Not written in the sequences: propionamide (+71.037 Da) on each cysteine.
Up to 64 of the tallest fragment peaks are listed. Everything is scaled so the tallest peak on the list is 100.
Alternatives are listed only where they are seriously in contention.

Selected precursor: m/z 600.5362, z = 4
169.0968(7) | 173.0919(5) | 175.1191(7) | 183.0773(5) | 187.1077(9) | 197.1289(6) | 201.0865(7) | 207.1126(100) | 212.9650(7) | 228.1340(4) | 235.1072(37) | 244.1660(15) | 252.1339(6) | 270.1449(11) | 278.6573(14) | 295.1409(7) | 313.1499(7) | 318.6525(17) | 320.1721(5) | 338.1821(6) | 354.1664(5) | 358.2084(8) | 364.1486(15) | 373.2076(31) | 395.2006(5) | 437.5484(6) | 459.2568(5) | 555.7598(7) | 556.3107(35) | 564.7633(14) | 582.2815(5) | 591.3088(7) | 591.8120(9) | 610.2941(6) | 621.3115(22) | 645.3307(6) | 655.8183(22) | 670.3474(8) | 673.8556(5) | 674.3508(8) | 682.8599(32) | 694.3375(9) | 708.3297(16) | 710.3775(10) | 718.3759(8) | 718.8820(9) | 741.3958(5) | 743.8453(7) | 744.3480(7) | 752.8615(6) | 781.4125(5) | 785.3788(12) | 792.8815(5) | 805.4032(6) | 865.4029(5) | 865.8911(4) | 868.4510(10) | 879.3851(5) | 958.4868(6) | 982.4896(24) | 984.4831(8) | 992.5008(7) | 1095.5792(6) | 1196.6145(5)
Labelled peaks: 244.1660 is y2; 358.2084 is y3; 459.2568 is y4; 556.3107 is y5; 278.6573 is y5 2+; 670.3474 is y6; 785.3788 is y7; 984.4831 is y9; 338.1821 is b3; 395.2006 is b4; 564.7633 is b10 2+; 621.3115 is b11 2+; 708.3297 is b12 2+; 743.8453 is b13 2+; 865.4029 is b15 2+; 270.1449 is y5-NH3 2+; 320.1721 is b3-H2O; 555.7598 is b10-H2O 2+; 295.1409 is internal NPT-H2O; 313.1499 is internal NPT; 744.3480 is b13 2+ iso1
Match: ISHGFSMRPDLCAQDNPTNPK
Confidence in the match: confident
Modifications: only the fixed ones; Elemental formula: C101H159N31O33S2; Theoretical neutral mass: 2398.1158 Da; Share of listed intensity explained: 31%; Bond coverage: 12 of 20; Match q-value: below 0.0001; Protein match: 2-amino-3-carboxymuconate-6-semialdehyde decarboxylase (ACMSD, Q0II68); Location: 236-256; Taxon: Bos taurus; Residues whose order the peaks leave open: I1-H3, F5-D10, P20-K21
Apparently also in the isolation window: SFEAPATINSASLHPEK, 3+, precursor 600.31. Ions: 235.1072 is b2; 364.1486 is b3; 373.2076 is y3; 868.4510 is y8; 982.4896 is y9; 1095.5792 is y10

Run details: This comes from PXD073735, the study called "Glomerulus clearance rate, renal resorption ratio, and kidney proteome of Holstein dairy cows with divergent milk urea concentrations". Source species: Bos taurus. Protein digestion was performed with trypsin. Source instrument: Q Exactive HF.